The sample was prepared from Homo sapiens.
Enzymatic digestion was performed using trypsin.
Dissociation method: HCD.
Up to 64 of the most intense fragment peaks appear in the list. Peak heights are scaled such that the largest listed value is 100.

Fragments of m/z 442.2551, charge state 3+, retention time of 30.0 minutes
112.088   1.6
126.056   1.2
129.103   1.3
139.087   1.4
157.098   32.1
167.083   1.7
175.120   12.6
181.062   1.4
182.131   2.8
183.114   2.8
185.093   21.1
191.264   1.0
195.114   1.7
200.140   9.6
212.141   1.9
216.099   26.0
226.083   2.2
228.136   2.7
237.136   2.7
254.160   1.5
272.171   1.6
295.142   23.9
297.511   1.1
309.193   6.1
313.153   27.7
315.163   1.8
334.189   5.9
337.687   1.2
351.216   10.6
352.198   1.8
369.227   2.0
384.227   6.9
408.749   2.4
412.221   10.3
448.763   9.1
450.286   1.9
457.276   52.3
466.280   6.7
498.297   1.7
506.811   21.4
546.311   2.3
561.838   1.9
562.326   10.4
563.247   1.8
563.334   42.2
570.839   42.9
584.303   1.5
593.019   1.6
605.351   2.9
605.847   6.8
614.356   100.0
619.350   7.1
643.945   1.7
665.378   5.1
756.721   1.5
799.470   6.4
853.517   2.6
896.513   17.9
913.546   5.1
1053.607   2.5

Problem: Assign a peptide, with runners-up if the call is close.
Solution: PSQVPPRPPPPR (confident)

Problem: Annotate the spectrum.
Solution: 614.356 y11^2, 457.276 y8^2, 570.839 y10^2, 563.334 y5, 157.098 a2, 313.153 b3, 216.099 internal SQ, 295.142 b3-H2O, 506.811 y9^2, 185.093 b2, 896.513 y8-NH3, 175.120 y1, 351.216 y3-H2O, 562.326 y10-NH3^2, 412.221 b4, 200.140 internal QV-CO, 448.763 y8-NH3^2, 384.227 a4, 605.847 y11-NH3^2, 466.280 y4, 799.470 y7-NH3, 913.546 y8, 605.351 y11-H2O^2, 228.136 internal QV, 408.749 y7^2, 546.311 y5-NH3, 369.227 y3, 450.286 internal VPPR, 352.198 y3-NH3, 498.297 y9-NH3^2, 167.083 b2-H2O, 195.114 internal PP, 112.088 imm R-NH3, 272.171 y2

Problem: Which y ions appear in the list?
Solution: y1, y2, y3, y4, y5, y7, y8, y9, y10 and y11.

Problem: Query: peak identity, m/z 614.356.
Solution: m/z 614.356 is identified as y11^2, representing the last 11 residues (SQVPPRPPPPR), charge 2+.

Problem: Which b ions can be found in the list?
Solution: b2, b3 and b4.